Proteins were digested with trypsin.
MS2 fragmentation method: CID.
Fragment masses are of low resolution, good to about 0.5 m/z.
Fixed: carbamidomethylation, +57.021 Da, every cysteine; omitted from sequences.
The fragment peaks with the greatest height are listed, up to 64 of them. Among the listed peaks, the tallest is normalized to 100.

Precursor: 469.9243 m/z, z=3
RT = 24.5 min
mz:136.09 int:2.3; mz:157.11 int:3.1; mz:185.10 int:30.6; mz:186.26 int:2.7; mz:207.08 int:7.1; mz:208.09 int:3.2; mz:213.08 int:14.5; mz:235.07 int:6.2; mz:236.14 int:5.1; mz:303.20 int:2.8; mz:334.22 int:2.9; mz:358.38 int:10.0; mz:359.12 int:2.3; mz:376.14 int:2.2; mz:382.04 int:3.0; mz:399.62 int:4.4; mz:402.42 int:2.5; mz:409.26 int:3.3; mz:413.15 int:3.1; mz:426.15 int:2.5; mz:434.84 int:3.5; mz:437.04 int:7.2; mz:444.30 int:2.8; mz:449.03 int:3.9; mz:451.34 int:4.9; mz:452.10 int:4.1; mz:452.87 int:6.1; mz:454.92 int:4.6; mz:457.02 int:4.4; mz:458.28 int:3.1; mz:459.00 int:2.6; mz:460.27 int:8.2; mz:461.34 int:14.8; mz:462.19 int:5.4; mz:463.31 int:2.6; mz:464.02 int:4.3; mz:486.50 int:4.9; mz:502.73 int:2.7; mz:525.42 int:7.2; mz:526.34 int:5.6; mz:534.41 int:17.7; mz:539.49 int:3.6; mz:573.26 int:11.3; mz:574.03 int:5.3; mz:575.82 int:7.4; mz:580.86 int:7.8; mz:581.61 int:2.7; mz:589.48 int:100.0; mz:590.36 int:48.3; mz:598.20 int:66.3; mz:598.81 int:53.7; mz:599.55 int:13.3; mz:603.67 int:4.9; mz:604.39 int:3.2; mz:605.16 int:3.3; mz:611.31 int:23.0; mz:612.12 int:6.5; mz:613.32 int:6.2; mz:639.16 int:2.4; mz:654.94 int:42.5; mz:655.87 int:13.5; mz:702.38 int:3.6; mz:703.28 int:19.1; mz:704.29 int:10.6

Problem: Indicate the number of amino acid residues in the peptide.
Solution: It has 12 residues.

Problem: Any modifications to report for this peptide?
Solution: None.

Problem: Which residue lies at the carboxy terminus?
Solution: The residue is lysine (K).

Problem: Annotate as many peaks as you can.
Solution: y4+ at 460.27 | y6+ +EN at 703.28 | y9++ +QHV at 534.41 | y10++ +Q at 598.20 | y11++ +I at 654.94 | b2+ +VI at 213.08 | y8-H2O++ at 461.34 | a2+ at 185.10 | y6+ iso1 at 704.29

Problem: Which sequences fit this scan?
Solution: VIQQHVENEIAK
Reliability: 98%
Lower-ranked matches: n/a

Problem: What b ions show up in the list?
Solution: b2.

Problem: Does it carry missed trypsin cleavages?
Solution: There are none.

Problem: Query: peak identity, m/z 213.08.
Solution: The ion b2+ accounts for m/z 213.08: the first 2 residues (VI), charge 1+.

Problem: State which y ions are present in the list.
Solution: y4, y6, y9, y10 and y11.